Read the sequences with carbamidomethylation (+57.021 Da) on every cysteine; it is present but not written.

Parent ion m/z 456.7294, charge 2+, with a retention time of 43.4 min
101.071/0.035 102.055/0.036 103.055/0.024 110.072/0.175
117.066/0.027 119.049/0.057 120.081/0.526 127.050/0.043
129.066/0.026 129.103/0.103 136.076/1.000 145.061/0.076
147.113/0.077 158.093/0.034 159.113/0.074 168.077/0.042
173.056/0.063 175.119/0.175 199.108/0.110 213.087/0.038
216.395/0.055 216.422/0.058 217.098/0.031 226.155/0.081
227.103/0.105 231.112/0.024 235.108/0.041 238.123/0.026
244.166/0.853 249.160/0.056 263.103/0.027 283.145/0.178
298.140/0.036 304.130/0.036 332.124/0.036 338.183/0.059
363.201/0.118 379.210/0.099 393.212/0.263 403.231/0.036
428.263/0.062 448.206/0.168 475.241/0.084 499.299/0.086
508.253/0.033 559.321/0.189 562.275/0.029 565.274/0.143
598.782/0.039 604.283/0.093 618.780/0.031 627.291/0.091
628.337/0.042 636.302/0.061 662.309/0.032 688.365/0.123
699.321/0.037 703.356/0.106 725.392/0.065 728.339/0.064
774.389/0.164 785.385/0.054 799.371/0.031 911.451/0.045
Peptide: IYTMAADK
Confidence in the match: probable
Precursor neutral mass: 911.444 Da
Order not fixed by the main ion series: T3-D7
Fragment assignments: 129.10 = y_1-H2O, 136.08 = Imm-Y, 147.11 = y_1, 249.16 = a_2, 448.21 = precursor-NH3++, 562.28 = b_5-H2O, 636.30 = y_6, 799.37 = y_7
Another precursor seems to contribute: YFDGSGGNNHAVEHYR [z=4] - 175.12 = y_1, 338.18 = y_2, 475.24 = y_3, 604.28 = y_4, 703.36 = y_5, 774.39 = y_6, 911.45 = y_7

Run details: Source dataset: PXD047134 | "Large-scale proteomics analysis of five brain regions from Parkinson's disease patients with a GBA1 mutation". The analysed material came from Homo sapiens. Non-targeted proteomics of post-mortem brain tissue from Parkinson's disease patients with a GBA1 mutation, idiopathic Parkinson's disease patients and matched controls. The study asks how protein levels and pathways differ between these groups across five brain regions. Conditions of this sample: material: brain tissue; clinical group: idiopathic Parkinson's disease. Digestion protease: trypsin. Fragmentation by HCD; spectra measured on Q Exactive HF.